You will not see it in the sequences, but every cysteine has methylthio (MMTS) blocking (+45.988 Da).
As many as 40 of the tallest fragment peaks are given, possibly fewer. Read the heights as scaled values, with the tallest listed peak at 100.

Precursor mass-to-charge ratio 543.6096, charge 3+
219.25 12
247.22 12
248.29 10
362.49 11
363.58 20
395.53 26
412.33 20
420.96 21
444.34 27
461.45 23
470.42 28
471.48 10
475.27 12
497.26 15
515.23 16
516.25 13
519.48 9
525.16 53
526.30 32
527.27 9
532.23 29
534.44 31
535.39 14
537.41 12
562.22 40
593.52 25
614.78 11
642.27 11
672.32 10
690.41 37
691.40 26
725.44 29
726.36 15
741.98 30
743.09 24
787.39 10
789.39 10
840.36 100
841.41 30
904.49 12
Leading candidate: GSADIVFVDYSNITK (confidence 99%)
Mods: none
Bond coverage: 7 of 14
Observed mass: 1627.807 Da
Ions assigned: 395.53 b8++ | 420.96 y7++ | 444.34 b5+ | 470.42 y8++ | 475.27 y4+ | 525.16 b10-H2O++ or b6-H2O+ | 534.44 b10++ | 562.22 y5+ | 593.52 y10++ | 690.41 b7+ | 725.44 y6+ | 726.36 y6+ isotope | 741.98 b14++ | 789.39 b8+ | 840.36 y7+ | 841.41 y7+ isotope | 904.49 b9+

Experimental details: The sample was sourced from Bemisia tabaci. The sample: material: whole adult insects; medium: cotton seedlings. The digestion used trypsin. The mass spectrometer was LTQ Orbitrap Velos. Low-resolution MS/MS; allow 0.5 m/z on fragment masses.